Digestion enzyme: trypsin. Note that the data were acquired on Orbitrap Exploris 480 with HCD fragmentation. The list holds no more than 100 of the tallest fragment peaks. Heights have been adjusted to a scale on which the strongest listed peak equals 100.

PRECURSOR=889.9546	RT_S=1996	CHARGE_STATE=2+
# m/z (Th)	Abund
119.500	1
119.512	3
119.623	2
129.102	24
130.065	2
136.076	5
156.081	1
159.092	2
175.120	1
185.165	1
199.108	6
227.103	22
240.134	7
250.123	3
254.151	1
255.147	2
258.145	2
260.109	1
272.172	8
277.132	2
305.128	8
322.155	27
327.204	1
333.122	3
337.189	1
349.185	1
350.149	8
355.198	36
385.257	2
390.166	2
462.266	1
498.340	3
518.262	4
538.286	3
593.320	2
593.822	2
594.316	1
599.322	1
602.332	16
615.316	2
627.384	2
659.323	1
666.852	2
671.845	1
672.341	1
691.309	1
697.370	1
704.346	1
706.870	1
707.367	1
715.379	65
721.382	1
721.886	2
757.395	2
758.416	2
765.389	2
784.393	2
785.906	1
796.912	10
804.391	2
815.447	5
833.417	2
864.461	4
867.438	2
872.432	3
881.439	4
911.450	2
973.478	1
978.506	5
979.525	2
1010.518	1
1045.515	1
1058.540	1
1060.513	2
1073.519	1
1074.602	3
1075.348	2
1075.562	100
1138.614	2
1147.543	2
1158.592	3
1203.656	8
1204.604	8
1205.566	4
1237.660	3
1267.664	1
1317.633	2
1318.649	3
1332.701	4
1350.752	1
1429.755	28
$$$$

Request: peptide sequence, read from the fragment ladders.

Converting the precursor at m/z 889.9546 (2+) to neutral mass gives 1777.895 Da.

y-ion ladder, read starting at the C-terminus, from H2O plus a proton (19.018):
y1 175.120: +156.102 = R
y2 272.172: +97.052 = P
y3 385.257: +113.085 = L/I
y4 498.340: +113.083 = L/I
y5 627.384: +129.044 = E
y7 815.447: +188.063 = tentatively G + M, or S + T, order unknown
y8 978.506: +163.059 = Y
y9 1075.562: +97.056 = P
y10 1203.656: +128.094 = K
y11 1332.701: +129.045 = E
y12 1429.755: +97.054 = P
Delta (MH+ - last y): 349.15 = tentatively W + Y, order unknown

b ions, from the N-terminus, starting at a proton (1.007):
b2 350.149: +349.142 = tentatively W + Y, order unknown
b? 704.346: +354.197 = a gap, left open

Sequence with mass gaps: <gap 349.142>PEKPY<gap 188.063>ELLPR. Mass does not tell L from I, so L stands for either.

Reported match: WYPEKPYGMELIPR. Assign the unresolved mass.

WY accounts for the 349.142 gap (calc. 349.143).
GM accounts for the 188.063 gap (calc. 188.062).
The whole peptide comes to 1777.886 Da, against 1777.895 measured.

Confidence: 0.99
Fragment ions:
ion	m/z
Imm-Y	136.076
Imm-W	159.092
y1	175.120
int(PE-28)	199.108
int(PE)	227.103
int(EK-18)	240.134
y2-17	255.147
int(EK)	258.145
y2	272.172
a2	322.155
int(PEK-18)	337.189
b2	350.149
int(PEK)	355.198
y3	385.257
int(YPE)	390.166
y4	498.340
int(YPEK)	518.262
y9(2+)	538.286
y10-17(2+)	593.822
y10(2+)	602.332
int(PEKPY)	615.316
y5	627.384
y11(2+)	666.852
int(PEKPYG)	672.341
int(PYGMEL)	691.309
b5	704.346
y12-17(2+)	706.870
y12-17(2+)+i	707.367
y12(2+)	715.379
y13(2+)	796.912
y7	815.447
precursor-17(2+)	881.439
y8	978.506
y9-17	1058.540
y9	1075.562
y10	1203.656
y11	1332.701
y12	1429.755
Looks chimeric with: ATVAEGVHVPLYILGSSTDSAHLSSR [z=3] - y3 349.185, y4 462.266, y7 757.395, b8 765.389, b9 864.461, b11 1074.602, y11 1147.543, b12 1237.660, y13 1317.633, b13 1350.752